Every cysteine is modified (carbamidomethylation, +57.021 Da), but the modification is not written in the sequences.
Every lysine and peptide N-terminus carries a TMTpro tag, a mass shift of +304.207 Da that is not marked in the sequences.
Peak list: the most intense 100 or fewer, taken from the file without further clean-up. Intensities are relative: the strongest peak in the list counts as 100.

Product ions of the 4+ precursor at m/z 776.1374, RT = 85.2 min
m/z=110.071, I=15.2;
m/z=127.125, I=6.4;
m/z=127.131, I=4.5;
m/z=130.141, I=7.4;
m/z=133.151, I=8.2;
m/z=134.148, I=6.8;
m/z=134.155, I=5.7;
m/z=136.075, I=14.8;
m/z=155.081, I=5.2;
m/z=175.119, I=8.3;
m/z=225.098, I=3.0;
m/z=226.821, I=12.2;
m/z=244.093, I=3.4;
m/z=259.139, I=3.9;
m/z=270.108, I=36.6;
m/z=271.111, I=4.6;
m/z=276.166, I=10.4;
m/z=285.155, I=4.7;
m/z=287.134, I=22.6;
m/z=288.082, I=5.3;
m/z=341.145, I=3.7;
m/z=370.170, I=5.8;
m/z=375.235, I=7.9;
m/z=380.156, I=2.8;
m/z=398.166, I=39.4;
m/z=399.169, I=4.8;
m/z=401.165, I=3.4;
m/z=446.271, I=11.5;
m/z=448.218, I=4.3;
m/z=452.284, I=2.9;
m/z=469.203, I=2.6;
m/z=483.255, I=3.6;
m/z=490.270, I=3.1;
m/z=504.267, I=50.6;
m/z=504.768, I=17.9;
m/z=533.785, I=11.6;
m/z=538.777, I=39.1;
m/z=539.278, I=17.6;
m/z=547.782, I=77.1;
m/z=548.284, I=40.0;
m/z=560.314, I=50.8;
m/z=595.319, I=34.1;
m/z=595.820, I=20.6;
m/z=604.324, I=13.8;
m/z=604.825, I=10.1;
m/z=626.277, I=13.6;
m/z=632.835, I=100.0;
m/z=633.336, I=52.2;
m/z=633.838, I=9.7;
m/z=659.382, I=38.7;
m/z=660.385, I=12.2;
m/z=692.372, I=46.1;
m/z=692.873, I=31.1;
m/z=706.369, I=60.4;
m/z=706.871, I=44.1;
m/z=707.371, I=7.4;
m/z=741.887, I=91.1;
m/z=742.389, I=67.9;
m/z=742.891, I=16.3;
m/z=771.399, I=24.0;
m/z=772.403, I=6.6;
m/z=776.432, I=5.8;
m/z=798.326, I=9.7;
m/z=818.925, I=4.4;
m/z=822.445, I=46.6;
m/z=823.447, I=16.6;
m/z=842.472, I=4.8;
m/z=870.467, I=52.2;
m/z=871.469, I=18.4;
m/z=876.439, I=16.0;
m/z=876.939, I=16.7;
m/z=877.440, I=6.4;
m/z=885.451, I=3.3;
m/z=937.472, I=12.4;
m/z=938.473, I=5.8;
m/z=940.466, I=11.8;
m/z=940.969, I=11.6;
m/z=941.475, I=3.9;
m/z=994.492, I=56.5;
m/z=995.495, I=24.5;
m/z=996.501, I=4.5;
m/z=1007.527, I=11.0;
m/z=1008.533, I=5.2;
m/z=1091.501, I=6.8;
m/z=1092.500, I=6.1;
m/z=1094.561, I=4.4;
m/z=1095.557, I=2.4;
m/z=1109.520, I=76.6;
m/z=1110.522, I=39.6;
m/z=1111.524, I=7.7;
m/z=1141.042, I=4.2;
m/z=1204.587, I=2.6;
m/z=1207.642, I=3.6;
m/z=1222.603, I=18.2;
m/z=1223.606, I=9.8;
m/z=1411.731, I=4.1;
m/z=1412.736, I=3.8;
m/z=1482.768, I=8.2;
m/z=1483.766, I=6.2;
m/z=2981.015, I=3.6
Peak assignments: 175.12 -> y1 +R | 276.17 -> y2 +T | 375.24 -> y3 +V | 446.27 -> y4 +A | 560.31 -> y5 +N | 659.38 -> y6 +V | 822.45 -> y7 +Y | 937.47 -> y8 +D | 994.49 -> y9 +G | 1109.52 -> y10 +D | 1222.60 -> y11 +L | 452.28 -> b1 +F | 771.40 -> b4 +DGF | 870.47 -> b5 +V | 1007.53 -> b6 +H | 504.27 -> b6++ | 1094.56 -> b7 +S | 547.78 -> b7++ | 1207.64 -> b8 +I | 604.32 -> b8++ | 632.84 -> b9++ +G | 1411.73 -> b10 +F | 706.37 -> b10++ | 1482.77 -> b11 +A | 741.89 -> b11++ | 818.93 -> b13++ +PG | 876.44 -> b14++ +D | 940.47 -> b15++ +Q | 259.14 -> y2-NH3 | 1091.50 -> y10-H2O | 1204.59 -> y11-H2O | 538.78 -> b7-H2O++ | 595.32 -> b8-H2O++ | 842.47 -> a5 | 155.08 -> internal-PG | 225.10 -> internal-HS | 244.09 -> internal-DQ | 270.11 -> internal-PGD | 285.16 -> internal-VNA | 288.08 -> internal-DGD | 341.15 -> internal-APGD | 398.17 -> internal-PGDQ | 401.17 -> internal-LDGD | 448.22 -> internal-YVNA | 626.28 -> internal-PGDQLD | 110.07 -> immonium H | 136.08 -> immonium Y | 127.13 -> reporter | 127.13 -> reporter | 130.14 -> reporter | 133.15 -> reporter | 134.15 -> reporter | 134.16 -> reporter | 271.11 -> internal-PGD isotope | 399.17 -> internal-PGDQ isotope | 504.77 -> b6++ isotope | 539.28 -> b7-H2O++ isotope | 548.28 -> b7++ isotope | 595.82 -> b8-H2O++ isotope | 604.83 -> b8++ isotope | 633.34 -> b9++ isotope | 633.84 -> b9++ 2nd isotope | 660.39 -> y6 isotope | 706.87 -> b10++ isotope | 707.37 -> b10++ 2nd isotope | 742.39 -> b11++ isotope | 742.89 -> b11++ 2nd isotope | 772.40 -> b4 isotope | 823.45 -> y7 isotope | 871.47 -> b5 isotope | 876.94 -> b14++ isotope | 877.44 -> b14++ 2nd isotope | 938.47 -> y8 isotope | 940.97 -> b15++ isotope | 941.48 -> b15++ 2nd isotope | 995.50 -> y9 isotope | 996.50 -> y9 2nd isotope | 1008.53 -> b6 isotope | 1092.50 -> y10-H2O isotope | 1095.56 -> b7 isotope | 1110.52 -> y10 isotope | 1111.52 -> y10 2nd isotope | 1223.61 -> y11 isotope | 1412.74 -> b10 isotope | 1483.77 -> b11 isotope
Rank 1: FDGFVHSIGFAPGDQLDGDYVNAVTR, 0.99
Error: -0.3 ppm
Explained intensity: 91%
Cleavages seen: 22 of 25
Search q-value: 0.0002
Observed mass: 3100.520 Da

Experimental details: The protein sample was treated with trypsin for digestion. These spectra were measured on Orbitrap Fusion Lumos.